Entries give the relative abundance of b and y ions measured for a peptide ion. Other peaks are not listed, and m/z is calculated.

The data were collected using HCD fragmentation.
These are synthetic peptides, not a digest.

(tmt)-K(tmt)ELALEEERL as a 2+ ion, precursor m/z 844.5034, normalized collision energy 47
132.1019:11 [y1+] 288.2030:76 [y2+] 417.2456:94 [y3+] 507.3416:48 [b5++] 546.2882:37 [y4+] 571.8629:63 [b6++] 587.4281:52 [b1+] 636.3842:18 [b7++] 675.3308:17 [y5+] 700.9055:7 [b8++]
716.4707:100 [b2+] 829.5547:54 [b3+] 859.4520:40 [y7+] 900.5919:46 [b4+] 972.5360:29 [y8+] 1142.7185:14 [b6+] 1400.8037:17 [b8+]

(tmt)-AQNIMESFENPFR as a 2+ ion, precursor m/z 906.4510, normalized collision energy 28
175.1190:39 [y1+] 301.2073:70 [b1+] 419.2401:43 [y3+] 429.2659:48 [b2+] 533.2831:100 [y4+] 543.3088:51 [b3+] 656.3929:55 [b4+] 662.3256:7 [y5+] 787.4333:34 [b5+] 809.3940:7 [y6+]
896.4261:56 [y7+] 916.4760:68 [b6+] 1003.5080:18 [b7+] 1025.4686:21 [y8+] 1150.5764:12 [b8+] 1156.5092:47 [y9+] 1269.5933:13 [y10+] 1279.6190:55 [b9+] 1383.6361:21 [y11+] 1393.6620:47 [b10+]
1511.6947:20 [y12+] 1637.7831:10 [b12+]

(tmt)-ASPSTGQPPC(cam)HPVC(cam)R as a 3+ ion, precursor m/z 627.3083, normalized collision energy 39
175.1190:21 [y1+] 301.2073:14 [b1+] 334.6685:10 [y5++] 335.1496:7 [y2+] 388.2393:47 [b2+] 414.6838:9 [y6++] 434.2180:3 [y3+] 463.2102:42 [y7++] 511.7366:100 [y8++] 531.2708:78 [y4+]
572.3242:36 [b4+] 668.3297:33 [y5+] 673.3718:30 [b5+] 730.3933:51 [b6+] 828.3604:17 [y6+] 858.4518:72 [b7+] 925.4131:61 [y7+] 1022.4659:52 [y8+]

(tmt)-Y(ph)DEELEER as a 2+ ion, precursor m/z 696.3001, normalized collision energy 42
175.1190:100 [y1+] 304.1616:96 [y2+] 433.2041:11 [y3+] 473.1999:14 [b1+] 546.2882:27 [y4+] 588.2268:48 [b2+] 675.3308:16 [y5+] 717.2694:37 [b3+] 804.3734:33 [y6+] 846.3120:67 [b4+]
919.4003:9 [y7+] 959.3961:20 [b5+] 1088.4386:14 [b6+] 1217.4812:8 [b7+]

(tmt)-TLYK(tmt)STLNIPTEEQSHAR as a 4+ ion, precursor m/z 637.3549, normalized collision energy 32
175.1190:3 [y1+] 246.1561:2 [y2+] 383.2150:2 [y3+] 428.6990:1 [y7++] 444.3019:1 [b2+] 470.2470:5 [y4+] 479.2229:1 [y8++] 482.8152:7 [b4++] 526.3312:4 [b5++] 527.7493:22 [y9++]
576.8551:15 [b6++] 584.2913:1 [y10++] 598.3056:6 [y5+] 633.3971:20 [b7++] 690.4186:100 [b8++] 727.3482:7 [y6+] 746.9606:31 [b9++] 791.4336:1 [b17+++] 846.0108:1 [b11++] 856.3907:9 [y7+]
957.4385:15 [y8+] 1054.4912:39 [y9+]

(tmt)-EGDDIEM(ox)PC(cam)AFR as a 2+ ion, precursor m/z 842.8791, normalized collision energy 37
175.1190:42 [y1+] 322.1874:5 [y2+] 359.2128:27 [b1+] 393.2245:11 [y3+] 416.2343:7 [b2+] 531.2612:48 [b3+] 553.2551:2 [y4+] 646.2881:100 [b4+] 650.3079:30 [y5+] 759.3722:35 [b5+]
797.3433:3 [y6+] 888.4148:71 [b6+] 1035.4502:7 [b7+] 1039.4700:2 [y8+] 1154.4969:2 [y9+]

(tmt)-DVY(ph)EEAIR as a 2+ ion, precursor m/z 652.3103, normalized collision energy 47
175.1190:100 [y1+] 288.2030:14 [y2+] 345.1971:65 [b1+] 359.2401:32 [y3+] 444.2656:38 [b2+] 488.2827:14 [y4+] 617.3253:3 [y5+] 687.2952:17 [b3+] 816.3378:17 [b4+] 860.3550:2 [y6+]
945.3804:15 [b5+] 959.4234:7 [y7+] 1016.4175:3 [b6+]